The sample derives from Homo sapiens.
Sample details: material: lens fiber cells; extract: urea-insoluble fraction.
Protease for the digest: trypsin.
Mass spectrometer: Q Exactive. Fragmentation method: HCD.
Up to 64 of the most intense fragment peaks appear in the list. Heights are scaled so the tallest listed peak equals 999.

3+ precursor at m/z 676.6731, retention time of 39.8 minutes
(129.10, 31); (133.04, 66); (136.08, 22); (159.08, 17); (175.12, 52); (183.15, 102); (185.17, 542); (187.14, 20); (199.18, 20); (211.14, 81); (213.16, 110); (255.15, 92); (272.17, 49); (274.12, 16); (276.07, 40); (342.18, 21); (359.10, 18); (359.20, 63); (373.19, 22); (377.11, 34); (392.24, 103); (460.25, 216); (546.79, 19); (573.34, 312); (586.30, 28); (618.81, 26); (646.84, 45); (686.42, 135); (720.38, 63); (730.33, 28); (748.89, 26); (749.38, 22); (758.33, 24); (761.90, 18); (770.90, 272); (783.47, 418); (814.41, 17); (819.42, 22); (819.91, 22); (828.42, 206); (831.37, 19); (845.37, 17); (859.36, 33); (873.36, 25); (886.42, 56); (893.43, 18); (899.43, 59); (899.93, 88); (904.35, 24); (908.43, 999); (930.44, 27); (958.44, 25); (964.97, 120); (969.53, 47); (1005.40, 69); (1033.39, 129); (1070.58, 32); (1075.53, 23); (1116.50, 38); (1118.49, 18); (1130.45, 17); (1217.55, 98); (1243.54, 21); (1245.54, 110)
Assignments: no ion series assigned
Assignment: no confident match